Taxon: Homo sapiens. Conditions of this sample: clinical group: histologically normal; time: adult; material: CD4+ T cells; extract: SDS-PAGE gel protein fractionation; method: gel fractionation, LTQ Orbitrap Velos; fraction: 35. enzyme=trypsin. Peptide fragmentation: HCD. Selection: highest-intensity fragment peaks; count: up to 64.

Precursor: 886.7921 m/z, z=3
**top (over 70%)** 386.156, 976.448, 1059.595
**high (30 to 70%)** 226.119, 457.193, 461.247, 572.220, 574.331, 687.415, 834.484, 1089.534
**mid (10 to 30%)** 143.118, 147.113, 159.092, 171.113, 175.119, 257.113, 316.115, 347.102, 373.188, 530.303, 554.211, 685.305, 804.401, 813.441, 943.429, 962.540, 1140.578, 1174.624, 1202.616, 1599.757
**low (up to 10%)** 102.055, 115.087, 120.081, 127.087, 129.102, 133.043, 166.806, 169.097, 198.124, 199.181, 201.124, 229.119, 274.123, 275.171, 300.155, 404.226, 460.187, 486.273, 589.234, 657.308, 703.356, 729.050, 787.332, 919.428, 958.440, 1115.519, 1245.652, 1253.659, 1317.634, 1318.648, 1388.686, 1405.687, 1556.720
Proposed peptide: GIEWK(carb)RPTEIC(cam)ADPQFIIGGATR (70%) / (carb)-GIEWKRPTEIC(cam)ADPQFIIGGATR (25%)
The peaks do not settle the modification site.
Protein: Calpain-2 catalytic subunit (CAPN2, P17655)
Position in protein: 72-94
Observed mass: 2657.354 Da
Peak annotations (first sequence): 1059.595 y10, 834.484 y8, 574.331 y6, 687.415 y7, 461.247 y5, 226.119 int PQ, 143.118 a2, 347.102 int C(cam)AD, 171.113 b2, 1140.578 b9, 1174.624 y11, 530.303 y10 2+, 962.540 y9, 373.188 int PQF, 1599.757 b13, 813.441 b6, 175.119 y1, 159.092 immonium W, 1253.659 b10, 1245.652 y12, 300.155 b3, 198.124 int PQ-CO, 486.273 int PQFI, 102.055 immonium E, 1405.687 y13, 133.043 immonium C(cam), 703.356 y13 2+, 120.081 immonium F, 460.187 int IC(cam)AD, 274.123 int IC(cam), 404.226 y4